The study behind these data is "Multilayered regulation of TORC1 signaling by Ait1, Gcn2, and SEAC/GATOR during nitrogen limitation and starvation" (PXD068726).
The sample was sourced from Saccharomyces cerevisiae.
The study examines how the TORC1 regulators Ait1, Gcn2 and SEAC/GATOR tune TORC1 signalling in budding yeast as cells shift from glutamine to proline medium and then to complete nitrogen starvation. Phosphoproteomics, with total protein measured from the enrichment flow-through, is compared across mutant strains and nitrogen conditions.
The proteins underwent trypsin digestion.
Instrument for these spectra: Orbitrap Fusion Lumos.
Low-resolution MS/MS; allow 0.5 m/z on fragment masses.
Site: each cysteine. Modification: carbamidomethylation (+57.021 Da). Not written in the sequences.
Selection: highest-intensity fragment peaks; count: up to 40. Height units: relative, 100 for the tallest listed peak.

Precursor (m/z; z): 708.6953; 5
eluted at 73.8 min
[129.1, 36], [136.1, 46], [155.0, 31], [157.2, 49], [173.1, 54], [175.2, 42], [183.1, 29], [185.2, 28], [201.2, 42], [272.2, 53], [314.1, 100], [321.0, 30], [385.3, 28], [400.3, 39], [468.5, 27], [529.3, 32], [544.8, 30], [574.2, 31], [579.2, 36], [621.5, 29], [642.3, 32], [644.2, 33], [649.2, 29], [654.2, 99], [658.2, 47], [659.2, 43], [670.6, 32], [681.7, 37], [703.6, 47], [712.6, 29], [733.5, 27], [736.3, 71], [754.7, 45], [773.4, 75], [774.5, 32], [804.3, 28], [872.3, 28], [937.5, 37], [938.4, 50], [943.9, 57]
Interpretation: EAMAIS(ph)EHNVKDDSDLS(ph)DKDNEYDEEKPR
Match confidence: 0.55
Other possibilities: EAMAISEHNVKDDS(ph)DLS(ph)DKDNEYDEEKPR [0.15]; EAMAIS(ph)EHNVKDDS(ph)DLSDKDNEYDEEKPR [0.15]
Measured neutral mass: 3538.440 Da
Peak annotations for the first candidate:
[129.1, 36] [?], [136.1, 46] [Imm-Y], [155.0, 31] [?], [157.2, 49] [y1-H2O], [173.1, 54] [a2], [175.2, 42] [y1], [183.1, 29] [b2-H2O], [185.2, 28] [?], [201.2, 42] [b2], [272.2, 53] [y2], [314.1, 100] [b3-H2O], [321.0, 30] [?], [385.3, 28] [b4-H2O], [400.3, 39] [y3], [468.5, 27] [?], [529.3, 32] [y4], [544.8, 30] [?], [574.2, 31] [?], [579.2, 36] [?], [621.5, 29] [?], [642.3, 32] [?], [644.2, 33] [?], [649.2, 29] [?], [654.2, 99] [?], [658.2, 47] [y5], [659.2, 43] [?], [670.6, 32] [?], [681.7, 37] [?], [703.6, 47] [b12++], [712.6, 29] [y17+++], [733.5, 27] [?], [736.3, 71] [?], [754.7, 45] [?], [773.4, 75] [y6], [774.5, 32] [y6 isotope], [804.3, 28] [b14++], [872.3, 28] [?], [937.5, 37] [?], [938.4, 50] [?], [943.9, 57] [?]